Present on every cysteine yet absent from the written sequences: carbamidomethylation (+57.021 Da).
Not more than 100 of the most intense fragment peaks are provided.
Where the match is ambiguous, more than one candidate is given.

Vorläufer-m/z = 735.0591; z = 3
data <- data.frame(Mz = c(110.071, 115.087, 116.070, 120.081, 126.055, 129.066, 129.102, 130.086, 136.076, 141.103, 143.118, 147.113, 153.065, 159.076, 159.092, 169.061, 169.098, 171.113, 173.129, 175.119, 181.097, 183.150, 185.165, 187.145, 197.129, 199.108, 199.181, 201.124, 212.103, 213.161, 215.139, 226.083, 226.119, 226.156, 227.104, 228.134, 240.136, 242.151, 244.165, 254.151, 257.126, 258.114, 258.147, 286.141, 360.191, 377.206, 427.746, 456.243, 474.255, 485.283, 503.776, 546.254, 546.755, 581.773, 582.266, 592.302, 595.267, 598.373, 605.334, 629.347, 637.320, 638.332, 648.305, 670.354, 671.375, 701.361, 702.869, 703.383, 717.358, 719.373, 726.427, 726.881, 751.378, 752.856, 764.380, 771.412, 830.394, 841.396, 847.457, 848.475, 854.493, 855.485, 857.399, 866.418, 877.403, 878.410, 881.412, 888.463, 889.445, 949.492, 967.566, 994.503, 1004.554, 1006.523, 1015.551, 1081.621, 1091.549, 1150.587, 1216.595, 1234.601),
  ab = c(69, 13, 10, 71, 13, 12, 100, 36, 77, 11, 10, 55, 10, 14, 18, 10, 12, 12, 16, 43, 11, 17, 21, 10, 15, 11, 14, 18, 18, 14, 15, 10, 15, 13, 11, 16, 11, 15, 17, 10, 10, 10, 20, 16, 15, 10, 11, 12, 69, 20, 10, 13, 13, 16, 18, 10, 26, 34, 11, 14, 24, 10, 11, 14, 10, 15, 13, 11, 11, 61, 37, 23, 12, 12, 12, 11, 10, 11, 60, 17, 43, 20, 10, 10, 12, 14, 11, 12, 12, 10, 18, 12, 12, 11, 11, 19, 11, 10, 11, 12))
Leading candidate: RISQIQQLNQM[+15.9949]PLYPTEK
Conf.: secure, 99%
Molecular formula: C96H159N27O30S
Theoretical neutral mass: 2202.1467 Da
Precursor error: +4.0 ppm
Matched intensity: 36%
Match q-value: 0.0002
Taxon: Homo sapiens
Measured neutral mass: 2202.155 Da
Residues whose order the peaks leave open: R1-Q4, P12-L13, T16-E17
Identified fragments:
129.102	y1-18
130.086	y1-17
136.076	imm(Y)
147.113	y1
258.147	y2-18
377.206	y3
427.746	b7^2
456.243	y4-18
474.255	y4
485.283	b4
598.373	b5
605.334	b10^2
637.320	y5
670.354	b11-17^2
726.427	b6
847.457	y7
854.493	b7
967.566	b8
994.503	y8
1081.621	b9

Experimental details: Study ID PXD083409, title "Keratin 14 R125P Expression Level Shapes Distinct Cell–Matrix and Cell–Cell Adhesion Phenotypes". Derived from Homo sapiens. Conditions of this sample: material: integrin adhesion complexes from keratinocytes; time: 72 h culture; extract: DTBP-crosslinked integrin adhesion complex isolation, in-gel trypsin digestion. The protease used was trypsin. The instrument used was Q Exactive HF.